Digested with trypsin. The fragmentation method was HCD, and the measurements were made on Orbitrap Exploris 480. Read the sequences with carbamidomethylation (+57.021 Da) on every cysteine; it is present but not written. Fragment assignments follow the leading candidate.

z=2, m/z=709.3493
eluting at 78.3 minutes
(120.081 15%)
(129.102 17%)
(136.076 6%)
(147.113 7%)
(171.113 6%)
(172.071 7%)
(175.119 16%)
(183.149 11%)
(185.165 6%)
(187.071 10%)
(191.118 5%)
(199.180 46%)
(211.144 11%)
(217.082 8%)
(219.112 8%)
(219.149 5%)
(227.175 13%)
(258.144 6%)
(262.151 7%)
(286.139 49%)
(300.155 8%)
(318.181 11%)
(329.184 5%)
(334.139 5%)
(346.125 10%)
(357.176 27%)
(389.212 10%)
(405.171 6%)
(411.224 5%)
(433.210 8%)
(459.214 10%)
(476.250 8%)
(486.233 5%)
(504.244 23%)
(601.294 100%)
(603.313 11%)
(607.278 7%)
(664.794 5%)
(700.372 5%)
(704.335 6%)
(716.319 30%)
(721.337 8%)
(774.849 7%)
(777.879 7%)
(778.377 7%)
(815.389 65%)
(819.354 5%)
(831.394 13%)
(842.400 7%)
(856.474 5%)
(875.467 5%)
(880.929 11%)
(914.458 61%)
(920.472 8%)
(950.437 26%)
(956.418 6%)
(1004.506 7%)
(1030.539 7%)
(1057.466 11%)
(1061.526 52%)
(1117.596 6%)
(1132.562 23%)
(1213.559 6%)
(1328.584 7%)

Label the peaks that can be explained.
y(5)	601.294
y(7)	815.389
b(9)	914.458
y(9)	1061.526
b(3)	286.139
y(6)	716.319
b(4)	357.176
b(5)	504.244
y(10)	1132.562
y(1)	175.119
imm F	120.081
b(6)	603.313
internal-VAF	318.181
y(3)	389.212
b(2)	187.071
internal-AF	219.112
a(5)	476.250
internal-DVAF	433.210
a(3)	258.144
internal-VA	171.113
b(5)-H2O	486.233
internal-AF-CO	191.118
a(4)	329.184
internal-VVDP	411.224

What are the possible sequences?
ADVAFVVDPDVDR
Estimated probability: 0.99
Alternative assignments: nothing close
Apparently also in the isolation window: LISEELLDGVTHDAQENSR/3 at m/z 709.35, with b(2) 227.175, y(2) 262.151, y(6) 704.335, y(7) 819.354, y(8) 956.418, y(9) 1057.466, y(11) 1213.559, y(12) 1328.584